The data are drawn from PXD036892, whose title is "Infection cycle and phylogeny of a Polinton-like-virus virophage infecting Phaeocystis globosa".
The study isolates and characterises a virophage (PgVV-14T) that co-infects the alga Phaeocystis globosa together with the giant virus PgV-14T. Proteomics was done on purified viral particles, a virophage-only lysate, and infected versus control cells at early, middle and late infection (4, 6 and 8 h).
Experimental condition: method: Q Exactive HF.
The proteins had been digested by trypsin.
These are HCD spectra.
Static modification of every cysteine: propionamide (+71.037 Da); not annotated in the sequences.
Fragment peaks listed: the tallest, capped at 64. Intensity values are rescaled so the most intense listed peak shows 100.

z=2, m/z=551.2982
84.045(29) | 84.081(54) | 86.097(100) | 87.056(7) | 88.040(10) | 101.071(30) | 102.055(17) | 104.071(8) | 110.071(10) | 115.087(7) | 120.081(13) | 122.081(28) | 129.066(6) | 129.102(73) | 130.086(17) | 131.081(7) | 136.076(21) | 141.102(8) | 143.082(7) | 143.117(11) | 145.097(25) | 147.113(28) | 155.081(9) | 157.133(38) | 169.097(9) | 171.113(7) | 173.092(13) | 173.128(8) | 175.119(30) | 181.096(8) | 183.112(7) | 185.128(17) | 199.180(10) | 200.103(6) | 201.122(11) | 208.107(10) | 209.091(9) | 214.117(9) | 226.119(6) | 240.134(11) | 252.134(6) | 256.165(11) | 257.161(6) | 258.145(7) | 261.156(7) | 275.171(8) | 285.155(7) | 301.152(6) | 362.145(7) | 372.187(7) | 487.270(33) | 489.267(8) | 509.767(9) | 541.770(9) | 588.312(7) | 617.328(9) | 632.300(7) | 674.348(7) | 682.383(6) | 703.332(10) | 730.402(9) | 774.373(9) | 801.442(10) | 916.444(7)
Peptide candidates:
- TAQAIQDLNK (confident, 99%)
Elemental formula: C46H80N14O17
Calculated monoisotopic mass: 1100.5826 Da
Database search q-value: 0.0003
Residues whose order the peaks leave open: T1-A2, D7-L8
Fragment assignments: 147.113 [y1], 261.156 [y2], 489.267 [y4], 617.328 [y5], 730.402 [y6], 801.442 [y7], 173.092 [b2], 301.152 [b3], 372.187 [b4], 129.102 [y1-18], 130.086 [y1-17], 155.081 [b2-18], 145.097 [a2], 84.045 [imm(Q-17)], 84.081 [imm(K-17)], 86.097 [imm(L/I)], 87.056 [imm(N)], 88.040 [imm(D)], 101.071 [imm(Q)]